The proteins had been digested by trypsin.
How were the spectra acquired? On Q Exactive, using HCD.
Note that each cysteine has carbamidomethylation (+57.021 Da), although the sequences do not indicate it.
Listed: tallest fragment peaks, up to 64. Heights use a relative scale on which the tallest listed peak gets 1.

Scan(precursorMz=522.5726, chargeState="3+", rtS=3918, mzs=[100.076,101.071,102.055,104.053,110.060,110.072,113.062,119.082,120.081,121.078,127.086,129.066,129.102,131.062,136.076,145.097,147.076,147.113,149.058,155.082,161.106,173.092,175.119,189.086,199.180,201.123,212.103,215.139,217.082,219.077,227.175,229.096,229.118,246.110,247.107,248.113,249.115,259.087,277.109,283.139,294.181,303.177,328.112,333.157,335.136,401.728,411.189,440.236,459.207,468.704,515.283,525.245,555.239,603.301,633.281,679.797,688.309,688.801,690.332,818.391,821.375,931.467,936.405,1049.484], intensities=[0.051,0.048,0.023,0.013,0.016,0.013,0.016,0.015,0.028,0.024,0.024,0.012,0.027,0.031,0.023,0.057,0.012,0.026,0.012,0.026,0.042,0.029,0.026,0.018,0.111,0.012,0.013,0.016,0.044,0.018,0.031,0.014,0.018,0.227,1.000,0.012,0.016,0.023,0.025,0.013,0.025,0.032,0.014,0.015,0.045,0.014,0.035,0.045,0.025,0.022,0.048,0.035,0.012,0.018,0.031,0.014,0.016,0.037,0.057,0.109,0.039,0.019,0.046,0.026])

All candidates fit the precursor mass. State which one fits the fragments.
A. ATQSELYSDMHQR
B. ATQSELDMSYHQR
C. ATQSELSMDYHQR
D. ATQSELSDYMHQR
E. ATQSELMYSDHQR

Pick B, ATQSELDMSYHQR.

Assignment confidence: 99%
Interpreted peaks:
y1	175.119
y2	303.177
y3	440.236
y4	603.301
y5	690.332
y6	821.375
y6 2+	411.189
y7	936.405
y7 2+	468.704
y8	1049.484
y8 2+	525.245
y10 2+	633.281
b2	173.092
y11-H2O 2+	688.309
y11-NH3 2+	688.801
b2-H2O	155.082
b3-H2O	283.139
a2	145.097
imm(Q)	101.071
imm(E)	102.055
imm(M)	104.053
imm(H)	110.072
imm(Y)	136.076